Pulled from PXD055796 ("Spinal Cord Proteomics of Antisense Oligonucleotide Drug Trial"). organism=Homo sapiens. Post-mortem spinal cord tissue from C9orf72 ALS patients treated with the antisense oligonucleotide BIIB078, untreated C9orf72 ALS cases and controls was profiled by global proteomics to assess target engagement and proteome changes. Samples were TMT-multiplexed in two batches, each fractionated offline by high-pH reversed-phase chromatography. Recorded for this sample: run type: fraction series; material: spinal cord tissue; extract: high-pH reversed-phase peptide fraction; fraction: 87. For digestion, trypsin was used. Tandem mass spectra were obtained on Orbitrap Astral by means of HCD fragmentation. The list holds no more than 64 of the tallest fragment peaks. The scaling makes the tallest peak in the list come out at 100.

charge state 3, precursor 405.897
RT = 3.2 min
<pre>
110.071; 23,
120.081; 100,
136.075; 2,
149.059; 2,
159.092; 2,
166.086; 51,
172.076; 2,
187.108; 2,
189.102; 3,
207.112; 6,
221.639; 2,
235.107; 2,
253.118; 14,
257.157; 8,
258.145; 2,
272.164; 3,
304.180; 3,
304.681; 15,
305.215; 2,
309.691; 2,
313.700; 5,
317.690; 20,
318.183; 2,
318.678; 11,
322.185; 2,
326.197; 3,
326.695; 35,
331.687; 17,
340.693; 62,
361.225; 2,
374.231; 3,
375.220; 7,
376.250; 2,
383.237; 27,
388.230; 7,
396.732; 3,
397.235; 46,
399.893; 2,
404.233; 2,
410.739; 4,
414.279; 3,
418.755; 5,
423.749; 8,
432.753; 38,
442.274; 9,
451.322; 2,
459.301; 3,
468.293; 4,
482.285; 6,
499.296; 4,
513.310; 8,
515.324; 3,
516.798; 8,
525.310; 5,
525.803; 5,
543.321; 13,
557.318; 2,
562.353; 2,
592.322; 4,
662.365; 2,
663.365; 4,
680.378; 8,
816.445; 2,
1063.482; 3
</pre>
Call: [TMTpro]-HTHLAVSF (high)
Modifications: a TMTpro tag on the N-terminus; Calculated monoisotopic mass: 1214.6732 Da; Explained intensity: 68%; Bond coverage: 7 of 7; Source protein: Immunoglobulin superfamily member 8 (IGSF8, Q969P0); Position in protein: 195-202; Protein's organism: Homo sapiens; Measured neutral mass: 1214.669 Da; Peptide ends: one end was not made by the enzyme; Order not shown by the fragments: none
Peaks accounted for:
166.086: y1
253.118: y2
442.274: b1
221.639: b1(2+)
543.321: b2
272.164: b2(2+)
680.378: b3
340.693: b3(2+)
397.235: b4(2+)
432.753: b5(2+)
482.285: b6(2+)
525.803: b7(2+)
235.107: y2-H2O
525.310: b2-H2O
662.365: b3-H2O
331.687: b3-H2O(2+)
388.230: b4-H2O(2+)
423.749: b5-H2O(2+)
516.798: b7-H2O(2+)
414.279: a1
515.324: a2
399.893: p-H2O(3+)
187.108: internal VS
258.145: internal AVS
322.185: internal HLA
110.071: Imm-H
120.081: Imm-F
305.215: cleaved tag